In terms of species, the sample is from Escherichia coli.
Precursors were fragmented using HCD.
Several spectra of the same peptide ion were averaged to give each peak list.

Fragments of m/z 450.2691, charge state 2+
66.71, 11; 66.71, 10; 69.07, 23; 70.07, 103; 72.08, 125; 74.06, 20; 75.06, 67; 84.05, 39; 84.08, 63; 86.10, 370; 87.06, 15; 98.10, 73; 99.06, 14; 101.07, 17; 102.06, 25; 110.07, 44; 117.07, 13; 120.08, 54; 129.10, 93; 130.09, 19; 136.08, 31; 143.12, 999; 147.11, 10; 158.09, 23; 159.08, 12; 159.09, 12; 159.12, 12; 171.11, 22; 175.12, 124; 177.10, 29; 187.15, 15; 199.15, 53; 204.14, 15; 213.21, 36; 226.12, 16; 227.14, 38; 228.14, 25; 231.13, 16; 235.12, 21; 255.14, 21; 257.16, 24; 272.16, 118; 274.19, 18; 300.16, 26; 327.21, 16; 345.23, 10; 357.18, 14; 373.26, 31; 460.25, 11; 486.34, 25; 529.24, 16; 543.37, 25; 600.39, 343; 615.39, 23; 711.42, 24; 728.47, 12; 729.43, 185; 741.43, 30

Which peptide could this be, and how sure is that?
(cam)-IEGGIVVR
Conf.: confident
Close rivals: -

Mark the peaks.
72.08 = Imm-V; 84.05 = Imm-E-H2O; 86.10 = Imm-L/I; 102.06 = Imm-E; 143.12 = a(1); 158.09 = y(1)-NH3; 171.11 = b(1); 175.12 = y(1); 199.15 = VV internal; 228.14 = GGI internal; 257.16 = y(2)-NH3; 272.16 = a(2); 274.19 = y(2); 300.16 = b(2); 327.21 = GGIV internal; 357.18 = b(3); 373.26 = y(3); 486.34 = y(4); 543.37 = y(5); 600.39 = y(6); 711.42 = y(7)-H2O; 729.43 = y(7)

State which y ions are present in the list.
y1, y2, y3, y4, y5, y6 and y7.

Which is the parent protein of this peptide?
Phenylalanine--tRNA ligase beta subunit (pheT, P07395), residues 272 to 279.

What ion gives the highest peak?
Ion: a(1). m/z: 143.12. Corresponds to the first residue (I), charge 1+, minus CO.